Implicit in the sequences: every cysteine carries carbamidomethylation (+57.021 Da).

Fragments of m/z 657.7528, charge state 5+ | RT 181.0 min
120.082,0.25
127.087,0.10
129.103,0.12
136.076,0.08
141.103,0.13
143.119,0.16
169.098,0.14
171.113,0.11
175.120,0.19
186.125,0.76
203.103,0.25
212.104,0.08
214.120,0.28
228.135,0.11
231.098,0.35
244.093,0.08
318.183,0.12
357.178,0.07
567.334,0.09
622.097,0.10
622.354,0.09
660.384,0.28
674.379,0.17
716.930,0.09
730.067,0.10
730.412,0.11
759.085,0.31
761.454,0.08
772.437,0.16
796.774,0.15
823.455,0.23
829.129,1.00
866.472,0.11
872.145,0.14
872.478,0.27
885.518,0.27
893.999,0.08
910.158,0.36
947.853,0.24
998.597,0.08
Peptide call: NVTELNEPLSNEERNLLSVAYKNVVGARR (0.90)
Mods: none
Molecular formula: C140H234N44O47
Calculated monoisotopic mass: 3283.7273 Da
Intensity explained: 69%
Taxon: Homo sapiens
Observed mass: 3283.728 Da
Order not fixed by the main ion series: N1-V2, T3-E4, N11-L16, S18-V19, A20-R28
Fragment ions: 829.129 y22^3 | 186.125 a2 | 910.158 y24^3 | 231.098 internal TE | 759.085 y20^3 | 660.384 y12^2 | 214.120 b2 | 872.478 y23^3 iso1 | 203.103 internal TE-CO | 947.853 y25^3 | 175.120 y1 | 143.119 internal VA-CO | 796.774 y21^3 | 872.145 y23^3 | 228.135 internal LN | 171.113 internal VA | 730.067 y19^3 | 716.930 y13^2 | 567.334 y10^2 | 136.076 imm. Y | 244.093 internal NE | 357.178 internal ELN

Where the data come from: The origin of the sample is Homo sapiens. Experimental condition: material: peripheral blood mononuclear cells; treatment: inflammatory stimulation plus dexamethasone; extract: cytoplasmic proteins. Proteins were cut into peptides with trypsin. Fragmentation: HCD.